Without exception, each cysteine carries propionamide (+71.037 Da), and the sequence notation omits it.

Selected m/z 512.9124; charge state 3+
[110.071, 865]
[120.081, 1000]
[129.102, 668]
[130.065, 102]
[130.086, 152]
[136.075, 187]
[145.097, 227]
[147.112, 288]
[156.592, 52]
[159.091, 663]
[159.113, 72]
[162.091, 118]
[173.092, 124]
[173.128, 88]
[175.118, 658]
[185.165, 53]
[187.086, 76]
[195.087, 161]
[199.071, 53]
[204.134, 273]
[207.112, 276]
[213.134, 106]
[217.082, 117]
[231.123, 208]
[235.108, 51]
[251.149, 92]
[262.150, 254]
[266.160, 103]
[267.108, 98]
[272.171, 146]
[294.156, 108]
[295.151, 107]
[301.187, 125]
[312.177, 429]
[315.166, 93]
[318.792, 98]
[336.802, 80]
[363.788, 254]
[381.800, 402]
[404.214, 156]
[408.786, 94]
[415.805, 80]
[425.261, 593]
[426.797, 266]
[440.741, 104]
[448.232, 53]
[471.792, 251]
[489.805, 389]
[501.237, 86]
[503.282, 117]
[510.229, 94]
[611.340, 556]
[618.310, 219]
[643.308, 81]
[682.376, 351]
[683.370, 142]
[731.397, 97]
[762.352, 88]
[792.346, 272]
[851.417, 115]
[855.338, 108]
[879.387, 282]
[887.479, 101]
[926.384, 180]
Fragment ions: 110.071: immonium H, 156.592: y(2)^2, 159.091: immonium W, 175.118: y(1), 213.134: y(3)^2, 266.160: b(2), 295.151: y(2)-NH3, 312.177: y(2), 425.261: y(3), 510.229: b(4), 611.340: y(4), 682.376: y(5), 855.338: b(7), 926.384: b(8)
Likeliest peptide: KHEDESEAWLHR (0.99)
Mods: none; Monoisotopic mass: 1535.7117 Da; Error: +2.4 ppm; Cleavages seen: 7 of 11; Taxon: Homo sapiens; Measured neutral mass: 1535.715 Da; Residues the ladder does not order: K1-H2, E3-D4, E5-E7
Probably mixed in: FSCDVAEGK, 2+, precursor 513.73. Ions: 147.112: y(1), 204.134: y(2), 235.108: b(2), 404.214: y(4), 503.282: y(5), 618.310: y(6), 879.387: y(8)

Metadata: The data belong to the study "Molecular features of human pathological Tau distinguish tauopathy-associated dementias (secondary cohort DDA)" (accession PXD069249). Biological source: Homo sapiens. Recorded for this sample: material: brain tissue, Brodmann area 39; extract: sarkosyl-insoluble fraction; clinical group: corticobasal degeneration. The proteins had been digested by trypsin. The mass spectrometer used was Q Exactive HF, with HCD as the fragmentation method.